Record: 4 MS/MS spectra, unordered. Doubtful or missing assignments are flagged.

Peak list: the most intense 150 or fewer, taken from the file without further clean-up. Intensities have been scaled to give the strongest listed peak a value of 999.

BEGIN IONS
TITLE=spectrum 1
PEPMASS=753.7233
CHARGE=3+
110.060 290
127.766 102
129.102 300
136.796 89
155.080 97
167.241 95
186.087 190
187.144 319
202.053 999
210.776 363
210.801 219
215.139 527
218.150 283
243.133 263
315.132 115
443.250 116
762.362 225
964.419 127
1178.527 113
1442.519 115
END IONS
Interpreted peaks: none made
Leading candidate: none found
Observed mass: 2258.148 Da

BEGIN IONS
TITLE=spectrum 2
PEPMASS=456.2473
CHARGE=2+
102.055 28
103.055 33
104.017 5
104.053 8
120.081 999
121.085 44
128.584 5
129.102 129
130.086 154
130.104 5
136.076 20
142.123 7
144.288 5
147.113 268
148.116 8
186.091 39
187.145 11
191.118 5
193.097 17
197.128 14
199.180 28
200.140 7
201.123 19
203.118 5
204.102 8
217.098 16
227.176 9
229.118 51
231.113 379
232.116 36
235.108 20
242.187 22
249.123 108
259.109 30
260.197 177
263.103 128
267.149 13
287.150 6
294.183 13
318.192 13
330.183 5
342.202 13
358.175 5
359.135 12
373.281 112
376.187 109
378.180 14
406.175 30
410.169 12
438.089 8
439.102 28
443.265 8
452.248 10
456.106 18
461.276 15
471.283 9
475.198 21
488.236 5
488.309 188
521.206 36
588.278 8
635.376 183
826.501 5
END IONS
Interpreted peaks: y1 +K at 147.113 | y2 +L at 260.197 | y3 +L at 373.281 | y4 +D at 488.309 | y5 +F at 635.376 | y5++ at 318.192 | y1-H2O at 129.102 | y1-NH3 at 130.086 | y2-H2O at 242.187 | y4-NH3 at 471.283 | b2-H2O at 259.109 | b3-H2O at 406.175 | b4-H2O at 521.206 | a1 at 102.055 | a2 at 249.123 | internal LL-CO at 199.180 | internal DL-CO at 201.123 | internal LL at 227.176 | internal DL at 229.118 | internal FD-CO at 235.108 | internal FD at 263.103 | internal DLL at 342.202 | internal FDL at 376.187 | internal FFD at 410.169 | immonium F at 120.081 | immonium F isotope at 121.085 | y1-H2O isotope at 130.104 | y1 isotope at 148.116
Leading candidate: EFFDLLK, 90%
Molecular formula: C45H66N8O12; Calculated mass: 910.4800 Da; Explained intensity: 78%; Bond coverage: 5 of 6; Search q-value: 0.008; Observed mass: 910.480 Da

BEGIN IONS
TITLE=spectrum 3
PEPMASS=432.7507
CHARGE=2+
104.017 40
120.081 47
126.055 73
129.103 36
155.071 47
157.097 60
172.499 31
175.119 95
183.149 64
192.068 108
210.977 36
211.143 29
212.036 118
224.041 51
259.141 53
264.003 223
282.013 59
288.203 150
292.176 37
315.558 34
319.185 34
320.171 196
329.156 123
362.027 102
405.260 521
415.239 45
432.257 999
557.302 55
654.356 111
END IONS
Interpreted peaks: y1 +R at 175.119 | y2 +I at 288.203 | y5 +PGD at 557.302 | y6 +P at 654.356 | b2 +IP at 211.143 | a2 at 183.149
Leading candidate: IPPPGDIR, 75%
Observed mass: 863.487 Da

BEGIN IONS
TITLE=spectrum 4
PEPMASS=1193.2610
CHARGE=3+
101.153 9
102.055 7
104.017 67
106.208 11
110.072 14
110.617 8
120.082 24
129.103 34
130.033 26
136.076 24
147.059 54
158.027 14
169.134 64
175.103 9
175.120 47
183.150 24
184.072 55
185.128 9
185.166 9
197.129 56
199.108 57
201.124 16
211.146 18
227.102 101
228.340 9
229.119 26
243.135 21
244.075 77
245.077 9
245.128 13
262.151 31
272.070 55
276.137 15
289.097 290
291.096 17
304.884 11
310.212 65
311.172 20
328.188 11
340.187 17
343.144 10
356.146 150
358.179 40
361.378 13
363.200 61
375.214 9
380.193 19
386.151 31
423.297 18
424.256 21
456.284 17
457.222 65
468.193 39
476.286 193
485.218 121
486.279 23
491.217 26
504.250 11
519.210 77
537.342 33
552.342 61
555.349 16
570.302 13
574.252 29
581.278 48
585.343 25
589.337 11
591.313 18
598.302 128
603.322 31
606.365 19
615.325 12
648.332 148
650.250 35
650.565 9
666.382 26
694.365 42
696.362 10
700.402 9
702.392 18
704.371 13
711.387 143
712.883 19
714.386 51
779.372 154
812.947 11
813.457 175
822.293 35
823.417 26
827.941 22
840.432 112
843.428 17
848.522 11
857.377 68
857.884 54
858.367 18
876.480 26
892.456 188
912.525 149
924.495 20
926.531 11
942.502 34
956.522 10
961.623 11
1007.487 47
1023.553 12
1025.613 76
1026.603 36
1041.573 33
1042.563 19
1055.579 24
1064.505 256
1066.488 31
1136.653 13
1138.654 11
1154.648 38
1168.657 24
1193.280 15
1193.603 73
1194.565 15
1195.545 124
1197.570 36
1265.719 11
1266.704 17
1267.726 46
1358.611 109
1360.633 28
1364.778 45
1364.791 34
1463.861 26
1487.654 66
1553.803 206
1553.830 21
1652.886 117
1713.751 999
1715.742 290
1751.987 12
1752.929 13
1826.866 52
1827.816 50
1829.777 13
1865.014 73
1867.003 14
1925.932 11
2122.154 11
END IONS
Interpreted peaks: y1 +R at 175.120 | y2 +S at 262.151 | y3 +T at 363.200 | y4 +I at 476.286 | y5 +D at 591.313 | y6 +G at 648.332 | y7 +M at 779.372 | y8 +I at 892.456 | y9 +D at 1007.487 | y9++ at 504.250 | y10 +G at 1064.505 | y11 +M at 1195.545 | y12 +Y at 1358.611 | y13 +E at 1487.654 | y15 +PE at 1713.751 | y15++ at 857.377 | b2 +C[+71.0371]N at 289.097 | b3 +P at 386.151 | b4 +V at 485.218 | b5 +L at 598.302 | b6 +L at 711.387 | b7 +E at 840.432 | b12++ at 712.883 | b13 +E at 1553.803 | b14 +V at 1652.886 | b15++ +V at 876.480 | b16 +I at 1865.014 | y2-NH3 at 245.128 | b2-NH3 at 272.070 | b4-NH3 at 468.193 | b5-NH3 at 581.278 | b6-NH3 at 694.365 | b12-NH3++ at 704.371 | b16-NH3++ at 924.495 | a1 at 147.059 | a4 at 457.222 | internal PV-CO at 169.134 | internal PI-CO at 183.150 | internal PV at 197.129 | internal EP-CO at 199.108 | internal VE-CO at 201.124 | internal PI at 211.146 | internal EP at 227.102 | internal VE at 229.119 | internal LE at 243.135 | internal M[+15.9949]K at 276.137 | internal PVL at 310.212 | internal NPV at 311.172 | internal VEV at 328.188 | internal LEP at 340.187 | internal PEE at 356.146 | internal PIM[+15.9949] at 358.179 | internal PVLL at 423.297 | internal NPVL at 424.256 | internal KVEV at 456.284 | internal PEEY at 519.210 | internal PVLLE at 552.342 | internal PIM[+15.9949]KV at 585.343 | internal PEEYM at 650.250 | internal PIM[+15.9949]KVE at 714.386 | immonium E at 102.055 | immonium Y at 136.076 | y15++ isotope at 857.884
Leading candidate: C[+71.0371]NPVLLEPIM[+15.9949]KVEVVIPEEYMGDIMGDITSR, 90%
Observed mass: 3576.761 Da

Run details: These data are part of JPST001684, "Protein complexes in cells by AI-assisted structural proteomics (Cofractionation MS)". The sample was taken from Bacillus subtilis subsp. subtilis str. 168. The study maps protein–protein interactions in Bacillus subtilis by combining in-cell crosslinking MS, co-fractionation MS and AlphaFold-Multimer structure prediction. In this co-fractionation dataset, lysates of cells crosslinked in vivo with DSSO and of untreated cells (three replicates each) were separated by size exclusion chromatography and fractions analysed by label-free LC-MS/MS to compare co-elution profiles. Digested with trypsin. Instrument = Q Exactive.